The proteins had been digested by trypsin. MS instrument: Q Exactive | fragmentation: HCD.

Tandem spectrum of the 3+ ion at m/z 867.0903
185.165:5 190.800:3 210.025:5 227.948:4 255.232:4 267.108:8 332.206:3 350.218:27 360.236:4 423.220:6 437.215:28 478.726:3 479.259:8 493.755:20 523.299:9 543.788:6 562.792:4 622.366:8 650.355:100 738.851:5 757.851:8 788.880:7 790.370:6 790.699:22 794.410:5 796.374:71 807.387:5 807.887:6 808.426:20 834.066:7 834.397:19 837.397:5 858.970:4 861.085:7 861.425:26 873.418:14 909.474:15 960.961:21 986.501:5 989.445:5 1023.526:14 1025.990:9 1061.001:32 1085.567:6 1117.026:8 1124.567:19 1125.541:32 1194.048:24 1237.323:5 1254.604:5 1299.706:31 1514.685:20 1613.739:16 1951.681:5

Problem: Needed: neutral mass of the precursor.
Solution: By the relation M = (m/z − 1.00728) × 3, M is 2598.249 Da.

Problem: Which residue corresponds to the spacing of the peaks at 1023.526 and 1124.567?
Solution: Subtraction gives 101.041, which matches the residue mass of threonine (T) (101.048).

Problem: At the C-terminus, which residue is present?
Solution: K (lysine).

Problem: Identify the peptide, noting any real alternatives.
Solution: VLHEAEGHIVTC(cam)ETNTGEVYRGK - 99%

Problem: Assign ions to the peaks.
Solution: 360.236 = y3; 523.299 = y4; 622.366 = y5; 808.426 = y7; 909.474 = y8; 1023.526 = y9; 1124.567 = y10; 562.792 = y10++; 1514.685 = y13; 757.851 = y13++; 1613.739 = y14; 807.387 = y14++; 960.961 = y17++; 1061.001 = y19++; 1125.541 = y20++; 1194.048 = y21++; 796.374 = y21+++; 834.066 = y22+++; 350.218 = b3; 479.259 = b4; 873.418 = b8; 437.215 = b8++; 986.501 = b9; 493.755 = b9++; 1085.567 = b10; 788.880 = b14++; 989.445 = b18++; 1117.026 = y20-NH3++; 332.206 = b3-H2O; 837.397 = b15-NH3++; 185.165 = a2; 861.085 = p-H2O+++; 861.425 = p-NH3+++; 267.108 = internal-HE; 807.887 = y14++ 13C; 834.397 = y22+++ 13C